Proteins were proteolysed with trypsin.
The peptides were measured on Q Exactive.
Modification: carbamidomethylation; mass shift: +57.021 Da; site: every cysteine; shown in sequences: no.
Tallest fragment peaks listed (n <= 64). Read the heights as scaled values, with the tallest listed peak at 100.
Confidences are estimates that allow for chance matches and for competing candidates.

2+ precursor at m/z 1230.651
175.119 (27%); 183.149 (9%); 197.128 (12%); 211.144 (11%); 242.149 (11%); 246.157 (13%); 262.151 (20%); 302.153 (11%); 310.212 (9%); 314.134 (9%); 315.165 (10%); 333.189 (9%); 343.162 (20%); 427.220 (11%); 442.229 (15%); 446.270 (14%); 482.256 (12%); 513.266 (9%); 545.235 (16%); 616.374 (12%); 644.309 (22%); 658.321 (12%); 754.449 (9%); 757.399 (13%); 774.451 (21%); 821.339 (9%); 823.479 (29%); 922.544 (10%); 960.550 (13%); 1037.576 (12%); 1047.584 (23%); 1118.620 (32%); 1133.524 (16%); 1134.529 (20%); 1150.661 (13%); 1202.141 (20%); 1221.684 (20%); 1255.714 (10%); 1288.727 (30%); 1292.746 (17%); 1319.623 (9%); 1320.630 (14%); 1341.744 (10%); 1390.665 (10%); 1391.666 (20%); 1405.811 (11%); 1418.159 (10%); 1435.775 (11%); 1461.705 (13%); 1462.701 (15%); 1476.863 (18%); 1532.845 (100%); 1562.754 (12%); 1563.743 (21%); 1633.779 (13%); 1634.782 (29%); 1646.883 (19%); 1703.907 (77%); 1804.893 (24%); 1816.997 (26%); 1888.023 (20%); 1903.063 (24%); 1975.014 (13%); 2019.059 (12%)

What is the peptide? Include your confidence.
1. VGDAVMAIGNPFGLASSVSAGILSAR: almost certain

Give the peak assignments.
[(1532.845, "y16"), (1703.907, "y18"), (1118.620, "y12"), (1288.727, "y14"), (175.119, "y1"), (1816.997, "y19"), (1047.584, "y11"), (644.309, "b7"), (774.451, "y8"), (343.162, "b4"), (1888.023, "y20"), (1646.883, "y17"), (442.229, "b5"), (446.270, "y4"), (246.157, "y2"), (757.399, "b8"), (960.550, "y10"), (2019.059, "y21"), (616.374, "y6"), (242.149, "int(AIG)"), (1435.775, "y15"), (302.153, "int(AVM)"), (315.165, "a4"), (333.189, "y3")]

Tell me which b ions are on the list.
b4, b5, b7 and b8.

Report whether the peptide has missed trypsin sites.
The peptide contains none.